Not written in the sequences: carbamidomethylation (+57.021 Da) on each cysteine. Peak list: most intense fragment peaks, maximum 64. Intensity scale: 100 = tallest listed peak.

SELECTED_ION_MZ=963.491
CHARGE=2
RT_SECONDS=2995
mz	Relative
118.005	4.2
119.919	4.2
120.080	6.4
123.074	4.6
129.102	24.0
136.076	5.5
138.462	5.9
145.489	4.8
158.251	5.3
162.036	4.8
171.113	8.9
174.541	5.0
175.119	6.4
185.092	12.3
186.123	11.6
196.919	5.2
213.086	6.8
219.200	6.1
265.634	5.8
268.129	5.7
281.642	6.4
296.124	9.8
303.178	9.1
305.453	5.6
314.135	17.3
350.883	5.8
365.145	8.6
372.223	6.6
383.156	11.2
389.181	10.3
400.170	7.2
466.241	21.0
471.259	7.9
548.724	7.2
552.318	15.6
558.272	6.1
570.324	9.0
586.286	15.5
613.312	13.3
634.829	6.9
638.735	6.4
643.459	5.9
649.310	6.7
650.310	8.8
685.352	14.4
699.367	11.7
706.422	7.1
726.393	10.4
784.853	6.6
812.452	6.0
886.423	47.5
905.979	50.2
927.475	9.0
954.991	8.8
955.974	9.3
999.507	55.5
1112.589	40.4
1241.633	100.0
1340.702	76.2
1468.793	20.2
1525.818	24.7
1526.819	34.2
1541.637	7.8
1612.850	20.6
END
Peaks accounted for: y1 +R at 175.12, y3 +AG at 303.18, y4 +Y at 466.24, y5 +F at 613.31, y6 +L at 726.39, y7 +C at 886.42, y8 +I at 999.51, y9 +L at 1112.59, y10 +E at 1241.63, y11 +V at 1340.70, y12 +K at 1468.79, y13 +G at 1525.82, y14 +S at 1612.85, y16 2+ +PT at 905.98, b2 +DP at 213.09, b3 +T at 314.14, b6 +SGK at 586.29, b7 +V at 685.35, b9 +EL at 927.48, b3-H2O at 296.12, b4-H2O at 383.16, a2 at 185.09, internal GK at 186.12, internal SGKV at 372.22, internal PTSGK at 471.26, internal PTSGKV at 570.32, imm. F at 120.08, imm. Y at 136.08, y13 M+1 at 1526.82
Rank 1: DPTSGKVELICLFYAGR, high, 99%
Matched intensity: 72% | Bonds covered: 15 of 16 | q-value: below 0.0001 | Order not fixed by the main ion series: A15-G16

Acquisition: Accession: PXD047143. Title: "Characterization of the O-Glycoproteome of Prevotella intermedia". The sample was prepared from Prevotella intermedia ATCC 25611 = DSM 20706. Recorded for this sample: strain: ATCC 25611. Proteins were digested with trypsin. Data acquired on Orbitrap Fusion Lumos.